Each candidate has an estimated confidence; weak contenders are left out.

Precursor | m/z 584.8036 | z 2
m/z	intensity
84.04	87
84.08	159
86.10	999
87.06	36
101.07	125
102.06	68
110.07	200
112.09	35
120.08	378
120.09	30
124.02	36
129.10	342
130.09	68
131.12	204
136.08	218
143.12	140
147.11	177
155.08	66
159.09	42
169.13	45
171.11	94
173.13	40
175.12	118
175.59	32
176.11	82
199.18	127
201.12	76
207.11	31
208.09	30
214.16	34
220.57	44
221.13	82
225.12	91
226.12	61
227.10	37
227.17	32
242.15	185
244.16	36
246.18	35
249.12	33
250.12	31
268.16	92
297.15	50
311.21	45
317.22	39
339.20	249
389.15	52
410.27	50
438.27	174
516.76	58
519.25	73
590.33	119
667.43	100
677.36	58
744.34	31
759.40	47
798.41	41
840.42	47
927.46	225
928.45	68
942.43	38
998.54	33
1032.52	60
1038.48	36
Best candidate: IQSYSPQAFK
Confidence: 99%
Close rivals: -
Modified residues: none | Intensity explained: 54% | Cleavages seen: 5 of 9 | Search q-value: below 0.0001 | Precursor neutral mass: 1167.593 Da | Residues whose order the peaks leave open: I1-Q2, P6-F9
Explained peaks: y1 147.11; y5 590.33; y6 677.36; y7 840.42; y8 927.46; b2 242.15; y1-H2O 129.10; y1-NH3 130.09; y9-NH3 1038.48; y9-H2O^2 519.25; b2-NH3 225.12; a2 214.16; internal PQ 226.12; internal PQA 297.15; immonium Q-NH3 84.04; immonium K-NH3 84.08; immonium L/I 86.10; immonium Q 101.07; immonium F 120.08; immonium Y 136.08

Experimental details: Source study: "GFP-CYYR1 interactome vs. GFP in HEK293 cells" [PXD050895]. The material is from Homo sapiens. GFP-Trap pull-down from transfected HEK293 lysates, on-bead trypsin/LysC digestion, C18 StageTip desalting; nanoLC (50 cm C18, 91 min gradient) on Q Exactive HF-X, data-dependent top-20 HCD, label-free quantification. Conditions of this sample: strain: HEK293; material: cell lysate; extract: GFP-Trap affinity pull-down. The digest was prepared with trypsin. How were the spectra acquired? On Q Exactive HF-X, using HCD.